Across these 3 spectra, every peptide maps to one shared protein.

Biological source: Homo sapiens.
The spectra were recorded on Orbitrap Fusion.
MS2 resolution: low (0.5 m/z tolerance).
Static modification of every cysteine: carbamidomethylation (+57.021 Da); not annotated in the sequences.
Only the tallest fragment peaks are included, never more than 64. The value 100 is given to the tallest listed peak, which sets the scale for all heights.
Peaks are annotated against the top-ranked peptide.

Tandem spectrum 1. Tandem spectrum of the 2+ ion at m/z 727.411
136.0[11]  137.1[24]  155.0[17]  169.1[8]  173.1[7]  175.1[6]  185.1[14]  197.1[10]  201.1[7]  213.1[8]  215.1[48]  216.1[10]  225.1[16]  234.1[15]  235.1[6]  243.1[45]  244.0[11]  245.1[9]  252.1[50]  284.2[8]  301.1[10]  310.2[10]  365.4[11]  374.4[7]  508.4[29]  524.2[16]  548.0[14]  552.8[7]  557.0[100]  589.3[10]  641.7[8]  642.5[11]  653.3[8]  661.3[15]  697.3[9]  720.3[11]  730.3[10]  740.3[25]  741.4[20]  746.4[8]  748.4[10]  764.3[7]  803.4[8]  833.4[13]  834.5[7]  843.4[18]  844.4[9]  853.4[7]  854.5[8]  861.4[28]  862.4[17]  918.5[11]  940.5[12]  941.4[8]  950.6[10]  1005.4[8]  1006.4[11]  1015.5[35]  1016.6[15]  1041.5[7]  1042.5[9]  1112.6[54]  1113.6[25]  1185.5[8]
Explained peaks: 155.0 = y1, 252.1 = y2, 589.3 = y5, 803.4 = y7, 918.5 = y8, 1015.5 = y9, 1112.6 = y10, 557.0 = y10^2, 243.1 = b2, 137.1 = y1-18, 234.1 = y2-18, 225.1 = b2-18, 215.1 = a2, 508.4 = y9^2 or a5, 1016.6 = y9 13C, 1113.6 = y10 13C
Proposed peptide: ELVPPDTLHSLPK[+8.0142]
How sure: 99%

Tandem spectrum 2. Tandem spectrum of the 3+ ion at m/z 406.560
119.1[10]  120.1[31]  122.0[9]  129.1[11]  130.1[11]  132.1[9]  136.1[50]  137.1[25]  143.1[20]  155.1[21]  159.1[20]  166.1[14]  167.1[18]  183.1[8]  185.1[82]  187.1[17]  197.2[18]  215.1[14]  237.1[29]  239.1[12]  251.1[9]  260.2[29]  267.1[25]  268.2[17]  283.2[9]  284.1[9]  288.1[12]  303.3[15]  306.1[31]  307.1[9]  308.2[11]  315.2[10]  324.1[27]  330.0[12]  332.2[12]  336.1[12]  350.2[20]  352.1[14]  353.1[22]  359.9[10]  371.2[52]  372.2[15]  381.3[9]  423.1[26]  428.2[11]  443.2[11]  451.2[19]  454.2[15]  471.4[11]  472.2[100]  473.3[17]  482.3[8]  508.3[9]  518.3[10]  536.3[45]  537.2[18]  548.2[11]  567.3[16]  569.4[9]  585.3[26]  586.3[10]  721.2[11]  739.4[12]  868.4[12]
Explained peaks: 185.1 = y1, 371.2 = y2, 472.2 = y3, 585.3 = y4, 739.4 = y6, 868.4 = y7, 350.2 = b3, 536.3 = b5, 167.1 = y1-18, 353.1 = y2-18, 454.2 = y3-18, 332.2 = b3-18, 518.3 = b5-18, 159.1 = imm W, 372.2 = y2 13C, 473.3 = y3 13C, 537.2 = b5 13C, 586.3 = y4 13C
Proposed peptide: LVHEGPLTWR[+10.0083]
How sure: 99%

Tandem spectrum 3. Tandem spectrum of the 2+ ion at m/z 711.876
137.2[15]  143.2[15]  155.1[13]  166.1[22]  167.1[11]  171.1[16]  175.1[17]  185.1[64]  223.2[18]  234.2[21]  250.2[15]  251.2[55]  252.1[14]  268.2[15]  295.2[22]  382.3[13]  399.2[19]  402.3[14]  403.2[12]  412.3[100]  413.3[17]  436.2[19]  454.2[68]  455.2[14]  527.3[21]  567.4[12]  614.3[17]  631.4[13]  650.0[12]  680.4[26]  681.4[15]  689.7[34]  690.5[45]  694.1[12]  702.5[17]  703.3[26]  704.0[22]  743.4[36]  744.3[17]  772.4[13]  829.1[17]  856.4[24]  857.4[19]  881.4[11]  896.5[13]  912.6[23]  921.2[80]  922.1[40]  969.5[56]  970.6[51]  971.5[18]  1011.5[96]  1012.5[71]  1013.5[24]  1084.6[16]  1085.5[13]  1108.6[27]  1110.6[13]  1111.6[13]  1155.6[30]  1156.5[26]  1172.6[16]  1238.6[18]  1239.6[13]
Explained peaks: 185.1 = y1, 412.3 = y3, 527.3 = y4, 743.4 = y6, 856.4 = y7, 969.5 = y8, 1084.6 = y9, 1155.6 = y10, 268.2 = b2, 454.2 = b4, 567.4 = b5, 680.4 = b6, 896.5 = b8, 1011.5 = b9, 1110.6 = b10, 1238.6 = b11, 295.2 = y2-18, 250.2 = b2-18, 251.2 = b2-17, 436.2 = b4-18, 413.3 = y3 13C, 455.2 = b4 13C, 681.4 = b6 13C, 744.3 = y6 13C, 1012.5 = b9 13C, 1085.5 = y9 13C, 1156.5 = y10 13C, 1239.6 = b11 13C
Proposed peptide: TR[+10.0083]ADLISEDVQR[+10.0083]
How sure: 99%

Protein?
Rho guanine nucleotide exchange factor 1 (ARHGEF1, Q92888).

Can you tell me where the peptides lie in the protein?
TRADLISEDVQR (125-136), ELVPPDTLHSLPK (400-412), LVHEGPLTWR (648-657).

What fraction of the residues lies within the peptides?
Coverage = 35/912 residues = 4%.